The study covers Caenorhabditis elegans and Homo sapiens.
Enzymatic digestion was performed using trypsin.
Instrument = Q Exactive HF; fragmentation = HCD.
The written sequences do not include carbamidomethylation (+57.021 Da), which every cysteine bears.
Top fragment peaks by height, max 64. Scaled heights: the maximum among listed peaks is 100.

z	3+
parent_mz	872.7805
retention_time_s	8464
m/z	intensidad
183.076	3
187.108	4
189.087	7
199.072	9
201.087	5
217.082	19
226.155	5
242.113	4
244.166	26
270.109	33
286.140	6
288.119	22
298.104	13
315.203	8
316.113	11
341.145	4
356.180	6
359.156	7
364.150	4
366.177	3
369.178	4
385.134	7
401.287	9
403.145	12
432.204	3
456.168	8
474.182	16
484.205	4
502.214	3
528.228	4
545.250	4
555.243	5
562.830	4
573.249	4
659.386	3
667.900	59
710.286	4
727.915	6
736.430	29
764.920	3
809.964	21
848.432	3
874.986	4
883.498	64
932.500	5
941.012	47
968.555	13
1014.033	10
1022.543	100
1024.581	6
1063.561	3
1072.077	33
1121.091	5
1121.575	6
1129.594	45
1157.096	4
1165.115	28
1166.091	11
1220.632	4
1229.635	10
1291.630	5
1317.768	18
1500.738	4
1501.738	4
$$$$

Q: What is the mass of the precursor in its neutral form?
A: It comes to 2615.320 Da, via (m/z − 1.00728) × 3.

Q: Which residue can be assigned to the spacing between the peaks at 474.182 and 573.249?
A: It works out to 99.067, which fits valine (V) (residue mass 99.068).

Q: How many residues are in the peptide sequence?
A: It has 22 residues.

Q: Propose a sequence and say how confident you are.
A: ASEADVYDFFHPIRPNQVELLR, probability 0.99

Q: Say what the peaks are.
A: 183.076 [internal EA-H2O], 189.087 [internal SE-CO], 199.072 [internal SE-H2O], 201.087 [internal EA], 217.082 [internal SE], 270.109 [b3-H2O], 286.140 [internal ADV], 288.119 [b3], 298.104 [internal EAD-H2O], 315.203 [y5 2+], 316.113 [internal EAD], 341.145 [b4-H2O], 359.156 [b4], 401.287 [y3], 403.145 [internal SEAD], 432.204 [internal FFH], 456.168 [b5-H2O], 474.182 [b5], 555.243 [b6-H2O], 562.830 [y9 2+], 573.249 [b6], 659.386 [y11-NH3 2+], 667.900 [y11 2+], 727.915 [y12-NH3 2+], 736.430 [y12 2+], 809.964 [y13 2+], 874.986 [y14-NH3 2+], 883.498 [y14 2+], 932.500 [y15-NH3 2+], 941.012 [y15 2+], 968.555 [y8], 1014.033 [y16-NH3 2+], 1022.543 [y16 2+], 1063.561 [y17-NH3 2+], 1072.077 [y17 2+], 1129.594 [y18 2+], 1165.115 [y19 2+], 1220.632 [y20-H2O 2+], 1229.635 [y20 2+], 1317.768 [y11-NH3]

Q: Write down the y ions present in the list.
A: y3, y5, y8, y9, y11, y12, y13, y14, y15, y16, y17, y18, y19 and y20.

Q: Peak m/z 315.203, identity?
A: Peak at m/z 315.203, assigned y5 2+: the last 5 residues (VELLR), charge 2+.